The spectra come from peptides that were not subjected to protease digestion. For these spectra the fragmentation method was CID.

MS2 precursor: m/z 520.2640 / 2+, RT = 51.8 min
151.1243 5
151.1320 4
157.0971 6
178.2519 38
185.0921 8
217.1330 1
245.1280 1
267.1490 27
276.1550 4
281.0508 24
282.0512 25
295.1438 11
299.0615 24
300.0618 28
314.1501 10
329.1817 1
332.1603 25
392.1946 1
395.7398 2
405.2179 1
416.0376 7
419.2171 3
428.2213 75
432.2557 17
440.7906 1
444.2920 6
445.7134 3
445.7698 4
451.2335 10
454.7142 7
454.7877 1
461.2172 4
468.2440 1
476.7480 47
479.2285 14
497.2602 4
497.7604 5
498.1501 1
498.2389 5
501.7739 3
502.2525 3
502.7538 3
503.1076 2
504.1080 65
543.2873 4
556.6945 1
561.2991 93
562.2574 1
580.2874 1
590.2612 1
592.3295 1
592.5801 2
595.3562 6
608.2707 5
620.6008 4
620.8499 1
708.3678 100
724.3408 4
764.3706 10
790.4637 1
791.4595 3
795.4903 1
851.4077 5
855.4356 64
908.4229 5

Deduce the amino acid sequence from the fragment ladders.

Precursor m/z 520.2640, charge 2+, neutral mass 1038.513 Da.

y series, read from the C-terminus, beginning at water plus a proton (19.018):
y? 276.1550: +257.1372 = a gap that may be E + K, or R + T (this step gives no order)
y? 432.2557: +156.1007 = R
y? 561.2991: +129.0434 = E
y? 708.3678: +147.0687 = F
y? 855.4356: +147.0678 = F
The gap from the last y ion to the whole peptide (MH+) is 184.09, which corresponds to a gap that may be P + S (this step gives no order)

b ions read from the N-terminal end; the starting point is a proton (1.007):
b2 185.0921: +184.0848 = a gap that may be P + S (this step gives no order)
b3 332.1603: +147.0682 = F
b4 479.2285: +147.0682 = F
b5 608.2707: +129.0422 = E
b6 764.3706: +156.0999 = R
b7 851.4077: +87.0371 = S
b8 908.4229: +57.0152 = G
Spacing between the final b ion and MH+ minus water: 113.09 = L/I

Combined: [184.0848]FFERSGL. These steps give only the mass of each gap. Leu and Ile weigh the same, so both are written L.

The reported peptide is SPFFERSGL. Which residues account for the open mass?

Gap 184.0848 -> SP (184.085)
The whole peptide comes to 1038.513 Da, against 1038.513 measured.

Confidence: very strong
Assignments:
- y6, 708.3678
- y5, 561.2991
- y7^2, 428.2213
- y7, 855.4356
- y8^2, 476.7480
- int. FF-CO, 267.1490
- b3, 332.1603
- y4, 432.2557
- b4, 479.2285
- int. FF, 295.1438
- a4, 451.2335
- b6, 764.3706
- b3-H2O, 314.1501
- b2, 185.0921
- b8^2, 454.7142
- a2, 157.0971
- b5, 608.2707
- b8, 908.4229
- b7, 851.4077
- y5-H2O, 543.2873
- b4-H2O, 461.2172
- y3, 276.1550
- y7-H2O^2, 419.2171
- b8-H2O^2, 445.7134
- int. PF-CO, 217.1330
- int. PF, 245.1280
- int. FFER, 580.2874
- b5-H2O, 590.2612
- int. PFF, 392.1946